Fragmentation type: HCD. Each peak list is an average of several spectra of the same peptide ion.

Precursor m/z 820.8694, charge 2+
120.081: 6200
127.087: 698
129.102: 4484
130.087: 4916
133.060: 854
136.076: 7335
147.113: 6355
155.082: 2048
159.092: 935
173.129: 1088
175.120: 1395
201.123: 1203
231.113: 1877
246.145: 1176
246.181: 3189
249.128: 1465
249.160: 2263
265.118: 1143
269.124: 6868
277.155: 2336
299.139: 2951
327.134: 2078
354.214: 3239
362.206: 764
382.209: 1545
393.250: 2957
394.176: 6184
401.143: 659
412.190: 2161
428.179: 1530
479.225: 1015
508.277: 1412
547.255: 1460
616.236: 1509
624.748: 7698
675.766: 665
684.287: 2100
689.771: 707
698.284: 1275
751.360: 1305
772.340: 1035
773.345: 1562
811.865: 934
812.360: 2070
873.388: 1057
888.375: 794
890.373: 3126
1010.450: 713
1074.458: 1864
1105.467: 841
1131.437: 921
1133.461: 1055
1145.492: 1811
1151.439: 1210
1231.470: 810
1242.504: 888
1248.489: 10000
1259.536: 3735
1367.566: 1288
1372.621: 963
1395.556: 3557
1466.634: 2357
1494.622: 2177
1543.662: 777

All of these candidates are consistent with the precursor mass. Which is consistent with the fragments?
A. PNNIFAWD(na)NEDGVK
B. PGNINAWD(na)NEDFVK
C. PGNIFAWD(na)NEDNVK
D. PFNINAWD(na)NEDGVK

B: PGNINAWD(na)NEDFVK. For the b and y ions, the match counts are 7 for A, 20 for B, 12 for C and 7 for D.

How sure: high
Matched peaks:
  120.081 F immonium
  127.087 a2
  129.102 y1-H2O
  130.087 y1-NH3
  147.113 y1
  155.082 b2
  159.092 W immonium
  246.181 y2
  269.124 b3
  354.214 a4
  382.209 b4
  393.250 y3
  479.225 b5-NH3
  508.277 y4
  751.360 y6
  772.340 y13^2
  811.865 precursor-H2O^2
  812.360 precursor-NH3^2
  888.375 y7
  890.373 b8
  1074.458 y8
  1105.467 a10
  1133.461 b10
  1145.492 y9
  1231.470 b11-NH3
  1242.504 y10-NH3
  1248.489 b11
  1259.536 y10
  1367.566 a12
  1372.621 y11
  1395.556 b12
  1466.634 a13
  1494.622 b13
  1543.662 y13